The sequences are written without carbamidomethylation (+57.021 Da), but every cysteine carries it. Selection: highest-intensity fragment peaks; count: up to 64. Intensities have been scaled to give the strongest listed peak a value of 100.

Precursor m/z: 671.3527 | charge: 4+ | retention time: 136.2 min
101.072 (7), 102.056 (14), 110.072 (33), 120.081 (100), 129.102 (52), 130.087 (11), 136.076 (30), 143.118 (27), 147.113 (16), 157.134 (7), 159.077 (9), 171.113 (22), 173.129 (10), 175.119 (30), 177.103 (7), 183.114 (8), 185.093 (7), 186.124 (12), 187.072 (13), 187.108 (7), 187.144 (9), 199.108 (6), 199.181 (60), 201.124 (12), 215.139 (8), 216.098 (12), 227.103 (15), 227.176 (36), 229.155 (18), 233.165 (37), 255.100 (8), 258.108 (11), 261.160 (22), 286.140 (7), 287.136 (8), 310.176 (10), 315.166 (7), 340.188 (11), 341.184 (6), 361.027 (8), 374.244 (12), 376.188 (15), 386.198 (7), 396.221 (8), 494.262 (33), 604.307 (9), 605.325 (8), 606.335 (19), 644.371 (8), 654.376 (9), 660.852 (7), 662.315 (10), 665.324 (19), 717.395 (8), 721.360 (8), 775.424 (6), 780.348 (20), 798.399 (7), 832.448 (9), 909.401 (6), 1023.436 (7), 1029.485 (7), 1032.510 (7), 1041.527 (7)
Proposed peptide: ILFLDPSGKVHPEIINEN[Deamidated]GNPSYK, 0.90
Precursor error: +4.3 ppm | Explained intensity: 63% | Species: Homo sapiens
Fragment assignments: 147.113 -> y1, 310.176 -> y2, 199.108 -> y3++, 494.262 -> y4, 665.324 -> y6, 780.348 -> y7, 909.401 -> y8, 1023.436 -> y9, 227.176 -> b2, 374.244 -> b3, 717.395 -> b13++, 129.102 -> y1-H2O, 130.087 -> y1-NH3, 1032.510 -> y19-NH3++, 199.181 -> a2, 185.093 -> internal PS, 186.124 -> internal GK, 227.103 -> internal PE, 233.165 -> internal LF-CO, 261.160 -> internal LF, 340.188 -> internal PEI, 376.188 -> internal FLD, 606.335 -> internal PSGKVH, 102.056 -> immonium E, 110.072 -> immonium H, 120.081 -> immonium F, 136.076 -> immonium Y

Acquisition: Biological source: Homo sapiens. Experimental condition: material: peripheral blood mononuclear cells; treatment: inflammatory stimulation; extract: cytoplasmic protein fraction; method: Q Exactive, shotgun LC-MS/MS. The digestion used trypsin. Fragmentation type: HCD.